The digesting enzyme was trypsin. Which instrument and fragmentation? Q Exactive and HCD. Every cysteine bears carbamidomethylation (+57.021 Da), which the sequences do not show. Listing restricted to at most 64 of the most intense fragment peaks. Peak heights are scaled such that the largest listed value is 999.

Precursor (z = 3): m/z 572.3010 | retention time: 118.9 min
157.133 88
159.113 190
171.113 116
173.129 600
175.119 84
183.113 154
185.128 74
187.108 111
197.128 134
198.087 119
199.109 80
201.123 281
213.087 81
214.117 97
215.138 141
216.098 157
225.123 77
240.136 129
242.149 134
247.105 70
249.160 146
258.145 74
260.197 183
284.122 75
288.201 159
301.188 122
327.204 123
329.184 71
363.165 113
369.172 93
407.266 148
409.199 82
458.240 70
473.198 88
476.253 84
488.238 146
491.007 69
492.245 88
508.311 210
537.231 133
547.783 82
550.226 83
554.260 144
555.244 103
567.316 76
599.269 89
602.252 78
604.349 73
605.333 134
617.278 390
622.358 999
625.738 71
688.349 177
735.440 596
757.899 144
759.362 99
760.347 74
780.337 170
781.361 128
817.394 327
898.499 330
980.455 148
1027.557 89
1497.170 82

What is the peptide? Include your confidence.
TVKETEEYINTFLK
Estimated probability: 0.99

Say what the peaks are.
173.129 (a2), 183.113 (b2-18), 198.087 (int NT-18), 201.123 (b2), 216.098 (int NT), 240.136 (int KE-18), 258.145 (int KE), 260.197 (y2), 329.184 (int INT), 363.165 (int NTF), 407.266 (y3), 409.199 (b7^2), 476.253 (int INTF), 488.238 (int KETE), 492.245 (int YINT), 508.311 (y4), 604.349 (y5-18), 605.333 (y5-17), 622.358 (y5), 688.349 (b6), 735.440 (y6), 757.899 (y12^2), 817.394 (b7), 898.499 (y7), 980.455 (b8), 1027.557 (y8)

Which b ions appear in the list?
b2, b6, b7 and b8.

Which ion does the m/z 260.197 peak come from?
That peak, m/z 260.197, is y2: the last 2 residues (LK), charge 1+.